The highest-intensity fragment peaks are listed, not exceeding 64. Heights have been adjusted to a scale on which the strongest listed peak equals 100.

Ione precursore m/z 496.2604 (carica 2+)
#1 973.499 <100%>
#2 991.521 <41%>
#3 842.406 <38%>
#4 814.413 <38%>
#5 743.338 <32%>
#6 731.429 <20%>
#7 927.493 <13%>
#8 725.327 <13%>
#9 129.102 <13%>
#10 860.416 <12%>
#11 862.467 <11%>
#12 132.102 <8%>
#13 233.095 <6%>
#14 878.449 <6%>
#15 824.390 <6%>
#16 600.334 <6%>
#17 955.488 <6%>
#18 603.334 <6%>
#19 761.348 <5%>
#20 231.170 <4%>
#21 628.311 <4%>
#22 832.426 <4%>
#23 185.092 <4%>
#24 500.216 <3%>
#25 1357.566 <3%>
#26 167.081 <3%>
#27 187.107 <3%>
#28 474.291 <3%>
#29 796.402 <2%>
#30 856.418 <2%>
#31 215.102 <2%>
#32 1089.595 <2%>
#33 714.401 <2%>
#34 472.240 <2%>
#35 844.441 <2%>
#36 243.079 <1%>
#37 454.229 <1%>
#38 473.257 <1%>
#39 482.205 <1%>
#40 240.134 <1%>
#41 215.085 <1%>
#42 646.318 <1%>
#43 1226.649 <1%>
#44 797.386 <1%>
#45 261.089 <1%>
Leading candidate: EMKEKDVL
Confidence in the match: very high
Elemental formula: C42H74N10O15S | Monoisotopic mass: 990.5056 Da | Cleavages seen: 7 of 7 | Source protein: Leucine-rich PPR motif-containing protein, mitochondrial (LRPPRC, P42704) | Taxon: Homo sapiens | Order not shown by the fragments: none
Ion assignments:
132.102,y(1)
231.170,y(2)
474.291,y(4)
603.334,y(5)
731.429,y(6)
862.467,y(7)
261.089,b(2)
646.318,b(5)
761.348,b(6)
860.416,b(7)
714.401,y(6)-17
243.079,b(2)-18
500.216,b(4)-18
628.311,b(5)-18
743.338,b(6)-18
842.406,b(7)-18
233.095,a(2)
832.426,a(7)
472.240,internal-EKDV

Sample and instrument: In terms of species, the sample is from Homo sapiens. Recorded for this sample: strain: C8166; material: T cell line cells; treatment: uninfected; extract: HLA class I-bound peptides (W6/32 immunoprecipitation). No protease step here; the peptides were measured undigested. MS instrument: Orbitrap Fusion Lumos.